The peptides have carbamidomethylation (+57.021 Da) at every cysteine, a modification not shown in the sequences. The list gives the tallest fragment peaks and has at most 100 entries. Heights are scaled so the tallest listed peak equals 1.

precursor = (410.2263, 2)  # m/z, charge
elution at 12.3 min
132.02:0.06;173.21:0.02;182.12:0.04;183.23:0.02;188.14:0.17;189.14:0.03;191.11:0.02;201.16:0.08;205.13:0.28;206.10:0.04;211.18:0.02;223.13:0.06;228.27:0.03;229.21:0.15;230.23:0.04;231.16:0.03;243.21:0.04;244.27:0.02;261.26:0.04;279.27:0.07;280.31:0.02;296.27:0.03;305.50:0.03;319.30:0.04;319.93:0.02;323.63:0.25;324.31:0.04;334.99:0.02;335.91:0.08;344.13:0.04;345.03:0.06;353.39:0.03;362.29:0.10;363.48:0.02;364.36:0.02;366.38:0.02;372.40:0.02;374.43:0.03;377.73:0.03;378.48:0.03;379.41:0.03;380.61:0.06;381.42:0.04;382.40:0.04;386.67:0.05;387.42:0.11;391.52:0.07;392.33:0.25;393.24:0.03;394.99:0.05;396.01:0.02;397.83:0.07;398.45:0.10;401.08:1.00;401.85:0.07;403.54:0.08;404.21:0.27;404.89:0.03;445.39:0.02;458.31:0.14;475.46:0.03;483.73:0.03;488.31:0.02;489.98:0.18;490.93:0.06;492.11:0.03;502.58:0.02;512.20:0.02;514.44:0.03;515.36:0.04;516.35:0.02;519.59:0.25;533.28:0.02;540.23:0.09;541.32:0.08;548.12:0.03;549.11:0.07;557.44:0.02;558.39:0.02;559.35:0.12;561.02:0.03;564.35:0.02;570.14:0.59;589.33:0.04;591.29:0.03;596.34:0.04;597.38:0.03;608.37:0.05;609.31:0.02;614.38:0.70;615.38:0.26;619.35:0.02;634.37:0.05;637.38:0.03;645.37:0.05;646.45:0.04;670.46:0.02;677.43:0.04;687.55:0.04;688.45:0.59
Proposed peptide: MVMGLGVL
Confidence: 45%
Not ruled out: TKDITEL - 20%
More than one peptide fits the precursor and some of the fragments.
Ions assigned, assuming the first:
  458.31 y5
  688.45 y7
  362.29 b3
  363.48 b3 13C

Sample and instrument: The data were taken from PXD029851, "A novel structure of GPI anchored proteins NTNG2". The sample derives from Homo sapiens. The study examines which ethanolamine-phosphate on the GPI glycan (on the second or third mannose) bridges the GPI-anchored protein NTNG2. HA-tagged NTNG2 expressed in Expi293F cells was released by PI-PLC, purified, and its C-terminal GPI-linked peptide was characterised by LC-MS/MS. A single run is deposited. Recorded for this sample: strain: Expi293F; material: purified protein from PI-PLC-released cell supernatant; genotype: transient expression of HA-NTNG2; extract: HA affinity purification, in-gel chymotrypsin digest. The proteins underwent chymotrypsin digestion. For these measurements the instrument was LTQ Orbitrap Velos. Expect fragment mass errors of up to 0.5 m/z.